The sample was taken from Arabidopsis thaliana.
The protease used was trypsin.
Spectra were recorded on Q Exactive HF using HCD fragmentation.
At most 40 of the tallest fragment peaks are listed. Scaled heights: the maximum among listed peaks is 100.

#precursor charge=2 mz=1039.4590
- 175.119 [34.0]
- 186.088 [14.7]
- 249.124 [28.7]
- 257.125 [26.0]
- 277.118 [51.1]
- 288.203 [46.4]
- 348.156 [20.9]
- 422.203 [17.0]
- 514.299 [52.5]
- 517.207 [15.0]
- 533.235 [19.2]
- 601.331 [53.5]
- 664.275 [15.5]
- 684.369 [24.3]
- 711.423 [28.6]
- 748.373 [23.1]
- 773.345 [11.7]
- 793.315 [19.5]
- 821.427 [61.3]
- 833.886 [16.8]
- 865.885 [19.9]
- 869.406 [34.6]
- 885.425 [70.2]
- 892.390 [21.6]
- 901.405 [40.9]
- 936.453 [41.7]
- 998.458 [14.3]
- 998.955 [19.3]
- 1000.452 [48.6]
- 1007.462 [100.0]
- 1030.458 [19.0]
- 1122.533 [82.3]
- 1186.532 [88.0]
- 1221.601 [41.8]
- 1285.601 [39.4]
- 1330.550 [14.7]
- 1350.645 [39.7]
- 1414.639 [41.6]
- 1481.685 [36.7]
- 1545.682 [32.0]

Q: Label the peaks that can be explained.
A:
175.119	y1 +R
288.203	y2 +L
514.299	y4 +PE
601.331	y5 +S
748.373	y6 +M[+15.9949]
885.425	y7 +H
1000.452	y8 +D
1186.532	y9 +W
1285.601	y10 +V
1414.639	y11 +E
1545.682	y12 +M
773.345	y12++
865.885	y14++ +GQ
901.405	y15++ +A
277.118	b2 +FE
348.156	b3 +A
533.235	b5 +GQ
664.275	b6 +M
793.315	b7 +E
892.390	b8 +V
1330.550	b11 +WDH
684.369	y6-CH4SO
821.427	y7-CH4SO
936.453	y8-CH4SO
1122.533	y9-CH4SO
1221.601	y10-CH4SO
1350.645	y11-CH4SO
1481.685	y12-CH4SO
833.886	y14-CH4SO++
869.406	y15-CH4SO++
249.124	a2
1007.462	p-CH4SO++
1030.458	p-H2O++
186.088	GQ internal
257.125	AGQ internal

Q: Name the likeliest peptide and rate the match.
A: FEAGQMEVWDHM[+15.9949]SPELR [99%]